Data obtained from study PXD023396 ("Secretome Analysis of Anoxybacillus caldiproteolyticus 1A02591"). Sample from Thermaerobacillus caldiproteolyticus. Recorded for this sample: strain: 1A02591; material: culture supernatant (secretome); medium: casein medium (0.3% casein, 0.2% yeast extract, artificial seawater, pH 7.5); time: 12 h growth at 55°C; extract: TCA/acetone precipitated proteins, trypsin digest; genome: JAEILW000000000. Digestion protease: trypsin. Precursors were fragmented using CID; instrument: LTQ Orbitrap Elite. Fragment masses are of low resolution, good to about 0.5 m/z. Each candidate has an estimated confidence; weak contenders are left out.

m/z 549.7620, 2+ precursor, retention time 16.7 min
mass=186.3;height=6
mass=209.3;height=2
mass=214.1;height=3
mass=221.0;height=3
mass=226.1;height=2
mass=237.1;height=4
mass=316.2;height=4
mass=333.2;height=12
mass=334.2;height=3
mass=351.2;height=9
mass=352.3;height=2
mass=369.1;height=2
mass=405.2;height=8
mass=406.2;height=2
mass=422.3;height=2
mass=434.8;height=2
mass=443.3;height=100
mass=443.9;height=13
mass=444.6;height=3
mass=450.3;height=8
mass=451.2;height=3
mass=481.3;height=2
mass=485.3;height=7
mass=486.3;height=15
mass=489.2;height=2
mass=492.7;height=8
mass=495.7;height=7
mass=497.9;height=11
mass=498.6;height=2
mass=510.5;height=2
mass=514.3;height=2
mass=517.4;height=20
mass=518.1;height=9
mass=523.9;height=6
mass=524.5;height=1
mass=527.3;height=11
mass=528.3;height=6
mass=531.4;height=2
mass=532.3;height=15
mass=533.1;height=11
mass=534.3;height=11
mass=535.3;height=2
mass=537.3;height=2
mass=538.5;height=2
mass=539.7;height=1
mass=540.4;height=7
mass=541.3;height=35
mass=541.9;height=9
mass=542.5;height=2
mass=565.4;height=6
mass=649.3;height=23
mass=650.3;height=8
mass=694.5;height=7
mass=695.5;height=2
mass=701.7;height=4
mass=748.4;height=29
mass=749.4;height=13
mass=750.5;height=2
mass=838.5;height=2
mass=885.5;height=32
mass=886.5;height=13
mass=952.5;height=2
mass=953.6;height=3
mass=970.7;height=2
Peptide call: NVHVDESGNK
Reliability: 99%
Alternatives: none found
PTMs: none
Monoisotopic mass: 1097.5102 Da
Mass error: -0.6 ppm
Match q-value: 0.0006
Protein: Flotillin (HNR31_003644, A0A7V9ZA20)
Taxon: Thermaerobacillus caldiproteolyticus
Marked peaks: 405.2 y4+, 534.3 y5+, 649.3 y6+, 748.4 y7+, 885.5 y8+, 443.3 y8++, 492.7 y9++, 214.1 b2+, 351.2 b3+, 450.3 b4+, 565.4 b5+, 952.5 b9+, 333.2 b3-H2O+, 186.3 a2+, 352.3 b3+ 13C, 406.2 y4+ 13C, 451.2 b4+ 13C, 535.3 y5+ 13C, 650.3 y6+ 13C, 749.4 y7+ 13C, 886.5 y8+ 13C